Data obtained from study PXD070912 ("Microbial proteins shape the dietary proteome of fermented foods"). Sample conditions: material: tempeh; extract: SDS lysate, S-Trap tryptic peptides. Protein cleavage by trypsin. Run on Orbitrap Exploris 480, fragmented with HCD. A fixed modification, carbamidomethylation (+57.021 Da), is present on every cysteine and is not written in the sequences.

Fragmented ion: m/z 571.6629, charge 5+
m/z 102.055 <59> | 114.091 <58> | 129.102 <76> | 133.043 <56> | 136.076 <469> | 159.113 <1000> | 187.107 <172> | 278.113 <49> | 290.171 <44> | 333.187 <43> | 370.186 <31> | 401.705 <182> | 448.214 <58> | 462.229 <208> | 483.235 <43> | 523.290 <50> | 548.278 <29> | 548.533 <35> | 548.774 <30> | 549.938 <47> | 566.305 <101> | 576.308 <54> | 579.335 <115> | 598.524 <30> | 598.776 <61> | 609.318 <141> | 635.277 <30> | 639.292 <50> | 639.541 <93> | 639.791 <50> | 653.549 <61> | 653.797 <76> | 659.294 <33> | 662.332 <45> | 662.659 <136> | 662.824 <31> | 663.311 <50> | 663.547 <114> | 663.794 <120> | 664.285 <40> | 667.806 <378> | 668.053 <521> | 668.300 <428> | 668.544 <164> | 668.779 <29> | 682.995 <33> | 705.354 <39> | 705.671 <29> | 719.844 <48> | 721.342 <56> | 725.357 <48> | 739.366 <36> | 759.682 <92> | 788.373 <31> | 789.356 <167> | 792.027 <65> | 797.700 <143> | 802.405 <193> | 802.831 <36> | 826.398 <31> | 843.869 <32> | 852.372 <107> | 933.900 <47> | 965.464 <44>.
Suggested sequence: SVGGYNDDTNKQHDTTGVYPEKDTGR
Probability: 99%
Alternative assignments: n/a
Modified residues: none
Theoretical neutral mass: 2853.2802 Da
Precursor error: -0.7 ppm
Explained intensity: 41%
Cleavages seen: 14 of 25
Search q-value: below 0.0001
Fragment assignments:
102.055 immonium E
136.076 immonium Y
159.113 a2
187.107 b2
278.113 internal-GGY
333.187 y3
401.705 y7++
448.214 y4
483.235 y8++
576.308 y5
662.332 y12++
682.995 y18+++
705.354 y6
719.844 y13++
721.342 y19+++
759.682 y20+++
788.373 y14++
797.700 y21+++
802.405 y7
965.464 y8
Likely also present: RGM(ox)AIEDPSCPHGIR (3+, m/z 571.27): y5 579.335, y6 739.366, b7 789.356, y7 826.398